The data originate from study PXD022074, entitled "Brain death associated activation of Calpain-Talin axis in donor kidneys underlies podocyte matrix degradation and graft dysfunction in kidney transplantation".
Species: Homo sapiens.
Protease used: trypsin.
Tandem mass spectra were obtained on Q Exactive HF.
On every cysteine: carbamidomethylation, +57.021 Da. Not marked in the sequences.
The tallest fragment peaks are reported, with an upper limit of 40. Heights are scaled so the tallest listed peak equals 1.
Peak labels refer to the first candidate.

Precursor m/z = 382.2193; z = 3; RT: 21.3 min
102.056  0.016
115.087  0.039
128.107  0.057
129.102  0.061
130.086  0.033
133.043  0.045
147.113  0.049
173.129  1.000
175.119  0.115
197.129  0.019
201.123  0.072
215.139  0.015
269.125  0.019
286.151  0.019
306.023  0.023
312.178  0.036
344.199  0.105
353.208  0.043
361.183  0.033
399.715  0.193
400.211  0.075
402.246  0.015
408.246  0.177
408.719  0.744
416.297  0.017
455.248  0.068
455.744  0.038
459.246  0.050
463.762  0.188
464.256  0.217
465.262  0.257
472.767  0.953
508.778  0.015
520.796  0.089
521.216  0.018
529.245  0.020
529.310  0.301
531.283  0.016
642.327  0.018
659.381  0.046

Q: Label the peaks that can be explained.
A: [(147.113, "y1+"), (416.297, "y3+"), (659.381, "y5+"), (408.246, "y6++"), (472.767, "y7++"), (529.310, "y8++"), (353.208, "y8+++"), (201.123, "b2+"), (129.102, "y1-H2O+"), (130.086, "y1-NH3+"), (463.762, "y7-H2O++"), (464.256, "y7-NH3++"), (520.796, "y8-NH3++"), (173.129, "a2+"), (286.151, "int. ER"), (102.056, "immonium E")]

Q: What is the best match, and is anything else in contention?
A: SLERENIRK
ID confidence: 0.99